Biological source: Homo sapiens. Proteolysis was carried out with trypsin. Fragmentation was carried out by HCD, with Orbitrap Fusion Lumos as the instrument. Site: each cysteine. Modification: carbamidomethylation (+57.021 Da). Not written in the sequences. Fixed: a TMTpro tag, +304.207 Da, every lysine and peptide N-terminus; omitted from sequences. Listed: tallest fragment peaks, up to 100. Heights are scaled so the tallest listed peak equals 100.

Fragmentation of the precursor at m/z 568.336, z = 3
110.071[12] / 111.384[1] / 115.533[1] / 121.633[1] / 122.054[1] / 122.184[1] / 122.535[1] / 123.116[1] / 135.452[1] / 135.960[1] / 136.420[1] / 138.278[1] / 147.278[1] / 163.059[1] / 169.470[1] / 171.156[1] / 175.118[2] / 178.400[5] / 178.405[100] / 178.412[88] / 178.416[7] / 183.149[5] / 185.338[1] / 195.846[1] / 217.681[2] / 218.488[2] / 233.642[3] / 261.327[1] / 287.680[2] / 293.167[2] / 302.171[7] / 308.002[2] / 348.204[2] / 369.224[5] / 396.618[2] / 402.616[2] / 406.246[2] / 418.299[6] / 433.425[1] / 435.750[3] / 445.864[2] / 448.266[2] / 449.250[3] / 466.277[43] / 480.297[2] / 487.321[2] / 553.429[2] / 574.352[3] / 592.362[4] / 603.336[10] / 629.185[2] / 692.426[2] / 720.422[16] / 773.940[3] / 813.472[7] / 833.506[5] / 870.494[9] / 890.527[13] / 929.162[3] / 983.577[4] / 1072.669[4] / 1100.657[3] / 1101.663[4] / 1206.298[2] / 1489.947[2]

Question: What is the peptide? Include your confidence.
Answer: ISSQLGPIHPPPR 99%

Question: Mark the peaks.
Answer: 110.071 immonium H, 175.118 y1, 233.642 y4(2+), 302.171 y5(2+), 348.204 int PIH, 369.224 y3, 418.299 b1, 435.750 y8(2+), 448.266 y4-18, 449.250 y4-17, 466.277 y4, 487.321 b2-18, 574.352 b3-18, 592.362 b3, 603.336 y5, 692.426 a4, 720.422 b4, 813.472 y7, 833.506 b5, 870.494 y8, 890.527 b6, 983.577 y9, 1072.669 a8, 1100.657 b8, 1101.663 b8 isotope

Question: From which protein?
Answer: Far upstream element-binding protein 2 (KHSRP, Q92945), residues 130 to 142.

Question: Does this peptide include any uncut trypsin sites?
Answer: Zero missed sites.

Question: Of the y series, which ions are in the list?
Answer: y1, y3, y4, y5, y7, y8 and y9.

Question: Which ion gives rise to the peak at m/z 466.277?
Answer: The peak at m/z 466.277 comes from y4, that is, the last 4 residues (PPPR), charge 1+.